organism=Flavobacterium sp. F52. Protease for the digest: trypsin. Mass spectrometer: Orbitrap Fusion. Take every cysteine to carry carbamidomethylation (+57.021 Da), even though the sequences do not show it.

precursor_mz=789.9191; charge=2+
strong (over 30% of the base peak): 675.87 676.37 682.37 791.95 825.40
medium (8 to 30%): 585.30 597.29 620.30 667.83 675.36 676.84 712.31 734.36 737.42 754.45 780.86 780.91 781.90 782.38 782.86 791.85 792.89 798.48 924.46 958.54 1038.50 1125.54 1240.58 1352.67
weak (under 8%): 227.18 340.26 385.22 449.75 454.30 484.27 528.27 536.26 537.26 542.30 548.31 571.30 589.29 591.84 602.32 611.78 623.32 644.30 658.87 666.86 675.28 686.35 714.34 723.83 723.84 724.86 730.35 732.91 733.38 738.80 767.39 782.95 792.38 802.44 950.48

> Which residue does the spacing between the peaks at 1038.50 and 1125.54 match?
The match is serine (S): gap 87.04, residue mass 87.03.

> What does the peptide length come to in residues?
The peptide has 14 residues.

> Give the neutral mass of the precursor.
The expression (m/z − 1.00728) × 2 evaluates to 1577.824 Da.

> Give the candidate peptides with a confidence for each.
ILLNSNVIDAEYSK - confident

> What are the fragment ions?
b2 = 227.18, b3 = 340.26, b4 = 454.30, y5 = 597.29, y11-NH3^2 = 611.78, y11^2 = 620.30, y12-H2O^2 = 667.83, y12^2 = 676.84, y6 = 712.31, y13-NH3^2 = 724.86, y13^2 = 733.38, b7-NH3 = 737.42, b7 = 754.45, precursor-H2O^2 = 780.91, y7 = 825.40, y8 = 924.46, y9 = 1038.50, y10 = 1125.54, y12 = 1352.67

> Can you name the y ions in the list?
y5, y6, y7, y8, y9, y10, y11, y12 and y13.

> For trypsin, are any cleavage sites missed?
No, none.